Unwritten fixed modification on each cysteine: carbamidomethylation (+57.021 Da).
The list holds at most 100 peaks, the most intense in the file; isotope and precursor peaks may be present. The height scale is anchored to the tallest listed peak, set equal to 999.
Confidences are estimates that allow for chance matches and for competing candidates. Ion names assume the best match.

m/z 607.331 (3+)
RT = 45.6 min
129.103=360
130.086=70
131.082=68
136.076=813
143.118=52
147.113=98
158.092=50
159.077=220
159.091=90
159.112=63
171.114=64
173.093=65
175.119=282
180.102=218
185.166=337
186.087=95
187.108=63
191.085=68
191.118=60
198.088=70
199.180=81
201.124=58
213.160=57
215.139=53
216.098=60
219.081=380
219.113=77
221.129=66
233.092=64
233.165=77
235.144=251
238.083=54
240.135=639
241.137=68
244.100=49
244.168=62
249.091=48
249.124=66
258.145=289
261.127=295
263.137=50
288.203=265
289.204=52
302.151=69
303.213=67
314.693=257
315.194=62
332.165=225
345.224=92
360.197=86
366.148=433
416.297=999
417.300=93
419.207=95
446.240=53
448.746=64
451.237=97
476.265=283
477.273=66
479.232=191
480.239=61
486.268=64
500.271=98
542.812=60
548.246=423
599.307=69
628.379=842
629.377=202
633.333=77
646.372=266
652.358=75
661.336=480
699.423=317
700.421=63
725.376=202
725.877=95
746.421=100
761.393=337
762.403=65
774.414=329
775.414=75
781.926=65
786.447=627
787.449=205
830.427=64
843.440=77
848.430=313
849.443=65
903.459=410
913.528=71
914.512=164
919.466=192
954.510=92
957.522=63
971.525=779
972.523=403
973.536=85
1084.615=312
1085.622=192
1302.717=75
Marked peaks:
147.11 y1
303.21 y2
416.30 y3
628.38 y5
314.69 y5^2+
699.42 y6
786.45 y7
914.51 y8
971.53 y9
486.27 y9^2+
1084.62 y10
542.81 y10^2+
1302.72 y12
725.38 y13^2+
781.93 y14^2+
159.08 b2
258.15 b3
849.44 b8
129.10 y1-H2O
130.09 y1-NH3
448.75 y8-H2O^2+
954.51 y9-NH3
240.14 b3-H2O
131.08 a2
332.17 int IM(ox)A
360.20 int VIM(ox)
366.15 int M(ox)AF
446.24 int FIGQ
479.23 int IM(ox)AF
241.14 b3-H2O 13C
315.19 y5^2+ 13C
417.30 y3 13C
480.24 int IM(ox)AF 13C
629.38 y5 13C
700.42 y6 13C
725.88 y13^2+ 13C
787.45 y7 13C
972.52 y9 13C
1085.62 y10 13C
Proposed sequence: ASVIM(ox)AFIGQSAPDIRK - 99%
Modified residues: oxidation on M5; Explained intensity: 51%; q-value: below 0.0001; Protein: LOC72520 protein (LOC72520, Q811J2); Protein positions: 439-455; Taxon: Mus musculus; Precursor neutral mass: 1818.971 Da

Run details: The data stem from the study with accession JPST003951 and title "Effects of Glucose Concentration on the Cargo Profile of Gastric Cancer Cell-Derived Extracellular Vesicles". Derived from Mus musculus. EVs isolated from conditioned media of GAN-KP cells; proteins analysed by LC-MS/MS on a Q Exactive and searched against SwissProt Mus musculus. Experimental condition: strain: GAN-KP gastric cancer cells; material: extracellular vesicles from conditioned medium. For digestion, trypsin was used. Instrument | Q Exactive.